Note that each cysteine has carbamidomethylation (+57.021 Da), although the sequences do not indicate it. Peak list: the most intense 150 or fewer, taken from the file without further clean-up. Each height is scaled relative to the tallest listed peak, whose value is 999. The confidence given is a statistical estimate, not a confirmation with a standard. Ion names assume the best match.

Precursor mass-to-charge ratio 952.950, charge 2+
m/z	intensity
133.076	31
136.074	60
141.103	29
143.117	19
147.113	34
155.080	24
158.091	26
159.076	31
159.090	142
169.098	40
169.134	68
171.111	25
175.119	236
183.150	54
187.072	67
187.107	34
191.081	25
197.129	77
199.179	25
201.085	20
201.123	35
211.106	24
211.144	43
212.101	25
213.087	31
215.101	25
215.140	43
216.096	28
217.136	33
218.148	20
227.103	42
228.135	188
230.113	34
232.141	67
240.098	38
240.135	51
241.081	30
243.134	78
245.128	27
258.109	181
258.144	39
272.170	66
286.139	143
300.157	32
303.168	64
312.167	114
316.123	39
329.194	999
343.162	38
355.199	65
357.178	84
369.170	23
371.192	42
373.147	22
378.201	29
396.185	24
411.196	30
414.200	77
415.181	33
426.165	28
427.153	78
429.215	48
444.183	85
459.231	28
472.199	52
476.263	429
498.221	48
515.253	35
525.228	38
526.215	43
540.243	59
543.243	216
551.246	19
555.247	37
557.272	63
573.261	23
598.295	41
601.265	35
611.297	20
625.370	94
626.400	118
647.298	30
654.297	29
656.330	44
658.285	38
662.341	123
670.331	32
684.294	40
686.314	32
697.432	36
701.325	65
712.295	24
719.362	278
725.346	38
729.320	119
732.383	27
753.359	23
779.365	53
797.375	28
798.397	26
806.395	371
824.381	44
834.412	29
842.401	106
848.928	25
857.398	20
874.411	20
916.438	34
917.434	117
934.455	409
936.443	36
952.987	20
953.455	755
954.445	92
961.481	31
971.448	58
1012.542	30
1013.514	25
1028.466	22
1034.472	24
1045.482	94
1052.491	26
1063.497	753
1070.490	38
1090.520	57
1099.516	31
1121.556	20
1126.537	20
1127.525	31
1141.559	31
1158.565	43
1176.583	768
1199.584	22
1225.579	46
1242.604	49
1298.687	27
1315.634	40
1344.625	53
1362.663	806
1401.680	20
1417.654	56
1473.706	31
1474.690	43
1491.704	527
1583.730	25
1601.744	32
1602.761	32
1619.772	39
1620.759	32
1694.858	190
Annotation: internal-PG 155.08, y(1)-NH3 158.09, a(2) 159.08, imm W 159.09, y(1) 175.12, b(2) 187.07, internal-LE-CO 215.14, internal-QS 216.10, internal-FP-CO 217.14, internal-VQ 228.14, internal-QE-CO 230.11, y(2) 232.14, internal-QE-H2O 240.10, internal-LE 243.13, internal-FP 245.13, internal-QE 258.11, a(3) 258.14, b(3) 286.14, y(3)-NH3 312.17, y(3) 329.19, internal-DVQ 343.16, internal-VQE 357.18, internal-LEQ 371.19, b(4)-H2O 396.19, b(4) 414.20, internal-EWL 429.22, y(4) 476.26, b(5)-H2O 525.23, b(5)-NH3 526.22, b(5) 543.24, internal-QEWL 557.27, y(5) 662.34, a(6) 701.33, b(6)-NH3 712.30, y(6) 719.36, b(6) 729.32, y(7) 806.40, b(7) 842.40, y(8)-H2O 916.44, y(15)^2+ 917.43, y(8) 934.46, b(8) 971.45, y(9)-H2O 1045.48, y(9) 1063.50, b(9) 1099.52, y(10)-H2O 1158.57, y(10) 1176.58, y(11) 1362.66, y(12)-H2O 1473.71, y(12)-NH3 1474.69, y(12) 1491.70, y(13)-H2O 1601.74, y(13)-H2O M+1 1602.76, y(13) 1619.77
Peptide matches:
* ADVQEWLEQSGWFPGR - confident, 99%
Molecular formula: C87H121N23O26
Backbone bonds with an ion: 15 of 15
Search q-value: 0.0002
Protein: SUKH-3 domain containing protein (SRIMR7_26825, A0ABY3Z8G0)
Location: 8-23
Protein's organism: Streptomyces rimosus
Stretches of unproven order: none

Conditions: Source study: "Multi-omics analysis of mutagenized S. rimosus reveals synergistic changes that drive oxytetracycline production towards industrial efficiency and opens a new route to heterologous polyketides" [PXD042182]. The sample was prepared from Streptomyces rimosus subsp. rimosus. The sample: material: cells. The proteins had been digested by trypsin. Mass spectrometer: Q Exactive HF. Fragments with a clear isotope pattern were recalculated as singly charged ions.